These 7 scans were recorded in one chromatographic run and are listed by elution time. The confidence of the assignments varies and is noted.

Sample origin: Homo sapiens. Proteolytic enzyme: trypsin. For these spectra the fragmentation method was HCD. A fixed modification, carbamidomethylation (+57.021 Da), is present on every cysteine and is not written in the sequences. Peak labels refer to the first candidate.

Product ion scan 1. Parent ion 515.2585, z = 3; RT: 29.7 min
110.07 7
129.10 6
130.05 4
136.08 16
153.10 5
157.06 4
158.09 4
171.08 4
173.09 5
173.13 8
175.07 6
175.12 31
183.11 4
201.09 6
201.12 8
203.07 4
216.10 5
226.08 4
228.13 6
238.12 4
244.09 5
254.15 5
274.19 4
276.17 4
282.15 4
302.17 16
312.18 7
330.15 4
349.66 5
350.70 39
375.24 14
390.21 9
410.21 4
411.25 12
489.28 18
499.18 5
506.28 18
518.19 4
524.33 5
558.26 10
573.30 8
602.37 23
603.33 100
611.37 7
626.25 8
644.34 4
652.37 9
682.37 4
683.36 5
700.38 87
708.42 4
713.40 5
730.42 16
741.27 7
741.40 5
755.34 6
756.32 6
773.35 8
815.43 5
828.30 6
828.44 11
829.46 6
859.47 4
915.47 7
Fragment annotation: 175.12 = y1+ +R; 274.19 = y2+ +V; 375.24 = y3+ +T; 506.28 = y4+ +M; 603.33 = y5+ +P; 302.17 = y5++; 700.38 = y6+ +P; 350.70 = y6++; 828.44 = y8+ +GA; 915.47 = y9+ +S; 201.12 = b2+ +IS; 558.26 = b5+ +DQN; 773.35 = b8+ +ASG; 158.09 = y1-NH3+; 682.37 = y6-H2O+; 683.36 = y6-NH3+; 183.11 = b2-H2O+; 755.34 = b8-H2O+; 756.32 = b8-NH3+; 173.13 = a2+; 175.07 = internal SD-CO; 203.07 = internal SD; 216.10 = internal ASG; 244.09 = internal DQ; 330.15 = internal PMT
Top hit: ISDQNASGAPPMTVR
How sure: secure
Close rivals: none in contention
Bond coverage: 11 of 14
Taxon: Homo sapiens
Measured neutral mass: 1542.754 Da
Order taken from the database: I1-S2, D3-N5

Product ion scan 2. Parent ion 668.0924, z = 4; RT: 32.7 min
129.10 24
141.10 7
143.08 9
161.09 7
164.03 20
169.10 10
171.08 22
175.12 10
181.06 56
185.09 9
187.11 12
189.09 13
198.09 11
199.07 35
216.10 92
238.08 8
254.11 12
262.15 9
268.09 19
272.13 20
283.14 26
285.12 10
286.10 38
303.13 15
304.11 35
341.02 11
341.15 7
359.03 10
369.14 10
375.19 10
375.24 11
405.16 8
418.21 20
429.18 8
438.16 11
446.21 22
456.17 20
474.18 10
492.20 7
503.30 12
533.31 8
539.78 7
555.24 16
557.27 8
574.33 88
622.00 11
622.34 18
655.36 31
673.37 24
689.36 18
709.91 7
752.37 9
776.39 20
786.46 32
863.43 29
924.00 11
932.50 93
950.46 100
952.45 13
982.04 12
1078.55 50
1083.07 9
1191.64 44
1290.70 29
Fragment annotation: 175.12 = y1+ +R; 262.15 = y2+ +S; 375.24 = y3+ +L; 503.30 = y4+ +Q; 574.33 = y5+ +A; 689.36 = y6+ +D; 776.39 = y7+ +S; 863.43 = y8+ +S; 950.46 = y9+ +S; 1078.55 = y10+ +K; 539.78 = y10++; 1191.64 = y11+ +I; 1290.70 = y12+ +V; 709.91 = y13++ +K; 932.50 = y17++; 622.00 = y17+++; 982.04 = y18++ +V; 1083.07 = y20++ +SD; 216.10 = b2+ +SQ; 303.13 = b3+ +S; 924.00 = y17-NH3++; 198.09 = b2-H2O+; 199.07 = b2-NH3+; 285.12 = b3-H2O+; 286.10 = b3-NH3+; 141.10 = internal PA-CO; 161.09 = internal ST-CO; 169.10 = internal PA; 171.08 = internal ST-H2O; 189.09 = internal ST; 283.14 = internal PAN; 304.11 = internal TSD; 405.16 = internal TTSD; 446.21 = internal PANY; 673.37 = internal PANYKV; 622.34 = y17+++ 13C
Top hit: SQSTTSDVPANYKVIKSSSDAQLSR
How sure: secure
Close rivals: none in contention
Bond coverage: 18 of 24
Taxon: Homo sapiens
Measured neutral mass: 2668.340 Da
Order taken from the database: S1-Q2, S6-D7, P9-Y12

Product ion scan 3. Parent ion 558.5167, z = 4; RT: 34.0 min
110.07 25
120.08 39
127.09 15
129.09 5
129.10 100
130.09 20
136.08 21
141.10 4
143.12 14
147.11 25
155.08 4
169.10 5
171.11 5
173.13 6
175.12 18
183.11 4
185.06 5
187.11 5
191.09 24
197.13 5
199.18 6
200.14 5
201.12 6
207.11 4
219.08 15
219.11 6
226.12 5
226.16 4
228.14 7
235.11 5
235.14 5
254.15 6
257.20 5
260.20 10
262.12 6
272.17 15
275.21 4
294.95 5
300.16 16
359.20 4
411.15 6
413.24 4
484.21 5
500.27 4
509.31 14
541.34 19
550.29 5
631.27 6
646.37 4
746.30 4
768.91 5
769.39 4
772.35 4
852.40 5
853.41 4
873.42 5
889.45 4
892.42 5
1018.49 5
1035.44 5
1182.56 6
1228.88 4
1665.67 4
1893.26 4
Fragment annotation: 147.11 = y1+ +K; 275.21 = y2+ +K; 509.31 = y4+ +SF; 646.37 = y5+ +H; 889.45 = y7+ +NE; 1018.49 = y8+ +E; 768.91 = y12++; 219.08 = b2+ +M[+15.9949]A; 129.10 = y1-H2O+; 130.09 = y1-NH3+; 257.20 = y2-H2O+; 155.08 = b2-CH4SO+; 254.15 = b3-CH4SO+; 484.21 = b5-CH4SO+; 631.27 = b6-CH4SO+; 191.09 = a2+; 110.07 = imm(H); 120.08 = imm(F); 136.08 = imm(Y)
Top hit: M[+15.9949]AVDDFNLKYENEHSFKK
How sure: probable
Close rivals: none in contention
Bond coverage: 8 of 17
Taxon: Homo sapiens
Measured neutral mass: 2230.038 Da
Order taken from the database: M1-A2, V3-F6, N7-Y10, N12-E13, S15-F16

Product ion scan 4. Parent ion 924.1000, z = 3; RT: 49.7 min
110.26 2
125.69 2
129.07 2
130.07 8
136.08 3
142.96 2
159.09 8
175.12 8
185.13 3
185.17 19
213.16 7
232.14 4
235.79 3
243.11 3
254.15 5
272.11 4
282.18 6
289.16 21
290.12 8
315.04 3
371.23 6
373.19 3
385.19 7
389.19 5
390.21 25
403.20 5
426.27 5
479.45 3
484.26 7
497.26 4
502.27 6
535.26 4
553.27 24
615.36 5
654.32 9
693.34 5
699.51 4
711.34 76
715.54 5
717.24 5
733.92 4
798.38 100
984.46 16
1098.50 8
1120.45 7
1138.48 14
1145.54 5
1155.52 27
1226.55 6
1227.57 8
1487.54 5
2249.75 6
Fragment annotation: 175.12 = y1+ +R; 232.14 = y2+ +G; 289.16 = y3+ +G; 390.21 = y4+ +T; 553.27 = y5+ +Y; 654.32 = y6+ +T; 711.34 = y7+ +G; 798.38 = y8+ +S; 984.46 = y9+ +W; 1098.50 = y10+ +N; 1155.52 = y11+ +G; 1226.55 = y12+ +A; 213.16 = b2+ +VL; 371.23 = b4+ +SA; 502.27 = b5+ +M; 615.36 = b6+ +I; 373.19 = y4-NH3+; 535.26 = y5-H2O+; 693.34 = y7-H2O+; 282.18 = b3-H2O+; 484.26 = b5-H2O+; 185.17 = a2+; 129.07 = internal AG; 185.13 = internal LA; 243.11 = internal AGN; 272.11 = internal SAM-H2O; 290.12 = internal SAM; 403.20 = internal LSAM; 136.08 = imm(Y); 159.09 = imm(W); 1227.57 = y12+ 13C
Top hit: VLSAMINSNDDN[+0.9840]GVLAGNWSGTYTGGR
How sure: favoured
Close rivals: VLSAMINSN[+0.9840]DDNGVLAGNWSGTYTGGR - outside chance; VLSAMIN[+0.9840]SNDDNGVLAGNWSGTYTGGR - outside chance
The doubt is over which residue is modified.
Taxon: Homo sapiens
Measured neutral mass: 2769.278 Da

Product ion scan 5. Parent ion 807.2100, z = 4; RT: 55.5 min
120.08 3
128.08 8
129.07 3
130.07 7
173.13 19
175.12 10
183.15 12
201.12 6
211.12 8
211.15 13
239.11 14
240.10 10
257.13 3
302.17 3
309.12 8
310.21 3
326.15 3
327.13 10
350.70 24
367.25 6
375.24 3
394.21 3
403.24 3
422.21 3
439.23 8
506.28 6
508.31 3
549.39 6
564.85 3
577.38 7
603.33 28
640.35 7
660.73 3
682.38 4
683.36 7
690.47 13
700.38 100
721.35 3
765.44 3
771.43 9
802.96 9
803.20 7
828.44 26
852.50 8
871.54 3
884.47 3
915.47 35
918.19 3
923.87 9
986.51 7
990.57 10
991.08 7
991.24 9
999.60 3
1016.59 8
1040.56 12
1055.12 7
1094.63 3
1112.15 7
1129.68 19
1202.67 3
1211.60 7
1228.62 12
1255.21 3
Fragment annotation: 175.12 = y1+ +R; 375.24 = y3+ +TV; 506.28 = y4+ +M; 603.33 = y5+ +P; 302.17 = y5++; 700.38 = y6+ +P; 350.70 = y6++; 771.43 = y7+ +A; 828.44 = y8+ +G; 915.47 = y9+ +S; 986.51 = y10+ +A; 1228.62 = y12+ +QN; 1040.56 = y20++; 923.87 = y26+++; 990.57 = y28+++ +SL; 257.13 = b2+ +QQ; 999.60 = b18++; 682.38 = y6-H2O+; 683.36 = y6-NH3+; 1211.60 = y12-NH3+; 239.11 = b2-H2O+; 240.10 = b2-NH3+; 326.15 = b3-H2O+; 327.13 = b3-NH3+; 439.23 = b4-H2O+; 403.24 = b7-H2O++; 1016.59 = b9-NH3+; 508.31 = b9-H2O++; 1129.68 = b10-NH3+; 564.85 = b10-H2O++; 991.08 = b18-NH3++; 1055.12 = b19-NH3++; 1112.15 = b20-NH3++; 1255.21 = b24-NH3++; 802.96 = p-NH3++++; 129.07 = internal GA; 173.13 = internal SL-CO; 183.15 = internal LP-CO; 201.12 = internal SL; 211.15 = internal LP; 310.21 = internal PLV; 367.25 = internal PLR; 577.38 = internal PLRPI; 690.47 = internal PLRPII; 803.20 = p-NH3++++ 13C
Top hit: QQSLPLRPIIPLVARISDQNASGAPPMTVR
How sure: probable
Close rivals: none in contention
Bond coverage: 13 of 29
Taxon: Homo sapiens
Measured neutral mass: 3224.811 Da
Order taken from the database: S3-L4, P5-I10, P11-D18, Q19-N20, T28-V29

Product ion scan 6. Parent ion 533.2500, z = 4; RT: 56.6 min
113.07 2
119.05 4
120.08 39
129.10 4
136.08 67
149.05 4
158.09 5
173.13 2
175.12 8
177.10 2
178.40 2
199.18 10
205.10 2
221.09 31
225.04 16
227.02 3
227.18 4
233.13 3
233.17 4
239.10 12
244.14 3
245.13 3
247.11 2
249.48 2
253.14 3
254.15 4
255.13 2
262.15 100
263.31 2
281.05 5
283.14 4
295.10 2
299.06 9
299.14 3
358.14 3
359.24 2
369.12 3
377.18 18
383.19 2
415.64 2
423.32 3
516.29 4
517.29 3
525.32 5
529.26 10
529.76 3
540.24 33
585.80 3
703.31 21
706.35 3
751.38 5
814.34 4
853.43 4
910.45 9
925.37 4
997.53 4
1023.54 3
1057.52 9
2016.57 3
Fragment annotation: 175.12 = y1+ +R; 262.15 = y2+ +S; 377.18 = y3+ +D; 540.24 = y4+ +Y; 703.31 = y5+ +Y; 706.35 = b5+; 853.43 = b6+ +F; 910.45 = b7+ +G; 1057.52 = b8+ +F; 529.26 = b8++; 585.80 = b9++ +I; 158.09 = y1-NH3+; 244.14 = y2-H2O+; 245.13 = y2-NH3+; 814.34 = y6-NH3+; 177.10 = internal FG-CO; 205.10 = internal FG; 120.08 = imm(F); 136.08 = imm(Y)
Top hit: KREEYFGFIEQYYDSR
How sure: probable
Close rivals: none in contention
Bond coverage: 10 of 15
Taxon: Homo sapiens
Measured neutral mass: 2128.971 Da
Order taken from the database: K1-Y5, E10-Q11

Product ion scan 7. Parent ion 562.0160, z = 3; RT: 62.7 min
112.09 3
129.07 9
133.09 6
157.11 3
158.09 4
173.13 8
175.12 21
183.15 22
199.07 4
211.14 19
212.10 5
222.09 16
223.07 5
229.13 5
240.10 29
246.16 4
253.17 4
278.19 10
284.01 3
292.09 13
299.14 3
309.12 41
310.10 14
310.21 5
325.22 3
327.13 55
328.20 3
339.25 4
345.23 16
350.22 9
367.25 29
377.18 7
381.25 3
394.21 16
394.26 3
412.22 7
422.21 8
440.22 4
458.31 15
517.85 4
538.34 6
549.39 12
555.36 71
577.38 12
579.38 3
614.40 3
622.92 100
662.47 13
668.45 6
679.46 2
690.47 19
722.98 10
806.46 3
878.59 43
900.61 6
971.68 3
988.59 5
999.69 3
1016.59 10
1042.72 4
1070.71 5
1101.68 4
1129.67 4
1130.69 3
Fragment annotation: 175.12 = y1+ +R; 246.16 = y2+ +A; 345.23 = y3+ +V; 458.31 = y4+ +L; 555.36 = y5+ +P; 278.19 = y5++; 668.45 = y6+ +I; 878.59 = y8+ +PI; 517.85 = y9++ +R; 622.92 = y11++ +PL; 679.46 = y12++ +L; 722.98 = y13++ +S; 240.10 = b2+ +[-17.0265]-QQ; 327.13 = b3+ +S; 440.22 = b4+ +L; 806.46 = b7+ +PLR; 1016.59 = b9+ +PI; 1129.67 = b10+ +I; 157.11 = y1-H2O+; 158.09 = y1-NH3+; 229.13 = y2-NH3+; 328.20 = y3-NH3+; 538.34 = y5-NH3+; 614.40 = y11-NH3++; 222.09 = b2-H2O+; 223.07 = b2-NH3+; 309.12 = b3-H2O+; 422.21 = b4-H2O+; 212.10 = a2+; 299.14 = a3+; 412.22 = a4+; 988.59 = a9+; 1101.68 = a10+; 183.15 = internal LP-CO; 211.14 = internal LP; 310.21 = internal PLV; 367.25 = internal PLR; 381.25 = internal PLVA; 577.38 = internal PLRPI; 690.47 = internal PLRPII; 112.09 = imm(R-NH3)
Top hit: [-17.0265]-QQSLPLRPIIPLVAR
How sure: secure
Close rivals: none in contention
Bond coverage: 11 of 14
Taxon: Homo sapiens
Measured neutral mass: 1683.026 Da
Order taken from the database: Q1-Q2, P5-L6, P8-I9